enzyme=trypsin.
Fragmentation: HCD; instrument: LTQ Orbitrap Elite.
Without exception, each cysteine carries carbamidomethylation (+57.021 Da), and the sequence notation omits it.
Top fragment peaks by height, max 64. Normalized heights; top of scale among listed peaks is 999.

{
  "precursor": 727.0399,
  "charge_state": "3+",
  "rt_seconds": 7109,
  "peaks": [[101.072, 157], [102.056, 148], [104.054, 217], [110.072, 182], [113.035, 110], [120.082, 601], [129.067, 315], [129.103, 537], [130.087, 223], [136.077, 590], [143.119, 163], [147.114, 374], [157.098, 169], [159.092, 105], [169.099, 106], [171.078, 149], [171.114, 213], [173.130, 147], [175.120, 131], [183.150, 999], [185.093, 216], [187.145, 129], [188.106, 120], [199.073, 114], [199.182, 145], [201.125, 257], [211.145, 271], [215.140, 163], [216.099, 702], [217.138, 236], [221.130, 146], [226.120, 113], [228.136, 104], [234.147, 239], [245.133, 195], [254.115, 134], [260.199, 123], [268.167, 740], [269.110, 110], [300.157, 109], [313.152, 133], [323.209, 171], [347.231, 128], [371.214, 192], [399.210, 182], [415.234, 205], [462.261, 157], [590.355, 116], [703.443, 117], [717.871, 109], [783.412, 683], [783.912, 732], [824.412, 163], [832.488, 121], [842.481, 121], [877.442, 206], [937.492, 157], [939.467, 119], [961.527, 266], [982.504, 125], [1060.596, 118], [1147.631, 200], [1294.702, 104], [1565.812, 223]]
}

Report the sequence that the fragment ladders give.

The precursor ion at m/z 727.0399 carries charge 3+, so its neutral mass is 2178.098 Da.

y ladder as read from the C-terminus, with water plus a proton (19.018) as the base:
y1 147.114: +128.096 = K
y2 234.147: +87.033 = S
y3 347.231: +113.084 = L/I
y4 462.261: +115.030 = D
y5 590.355: +128.094 = K
y6 703.443: +113.088 = L/I
y7 832.488: +129.045 = E
y8 961.527: +129.039 = E
y9 1060.596: +99.069 = V
y10 1147.631: +87.035 = S
y11 1294.702: +147.071 = F
y ion 1565.812: +271.110 = maybe D + R; order not shown
From the end of the y ladder to the whole peptide (MH+): 613.29 = an open gap

b series from the N-terminal end, starting value H+ (1.007):
b2 216.099: +215.092 = maybe N + T, or Q + S; order not shown
b3 313.152: +97.053 = P

From b 313.152, y 1565.812 and the neutral mass: 301.15 = an open gap

Together the steps give [gap 215.092]P[gap 301.15][gap 271.110]FSVEELKDLSK, with each open stretch written as its mass. L stands for leucine or isoleucine, which have the same mass.

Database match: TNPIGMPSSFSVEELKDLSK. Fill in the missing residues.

215.092 Da is TN, whose residues add up to 215.091.
301.15 Da is IGM, whose residues add up to 301.146.
271.110 Da is PSS, whose residues add up to 271.117.
The whole peptide comes to 2178.088 Da, against 2178.098 measured.

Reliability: 0.99
Annotation: 102.056 [imm E], 104.054 [imm M], 120.082 [imm F], 129.103 [y1-H2O], 130.087 [y1-NH3], 147.114 [y1], 188.106 [a2], 199.073 [b2-NH3], 216.099 [b2], 234.147 [y2], 268.167 [internal-PIG], 313.152 [b3], 347.231 [y3], 399.210 [internal-PIGM], 462.261 [y4], 590.355 [y5], 703.443 [y6], 783.412 [y14++], 783.912 [y14++ iso1], 832.488 [y7], 877.442 [y16++], 961.527 [y8], 982.504 [y18++], 1060.596 [y9], 1147.631 [y10], 1294.702 [y11], 1565.812 [y14]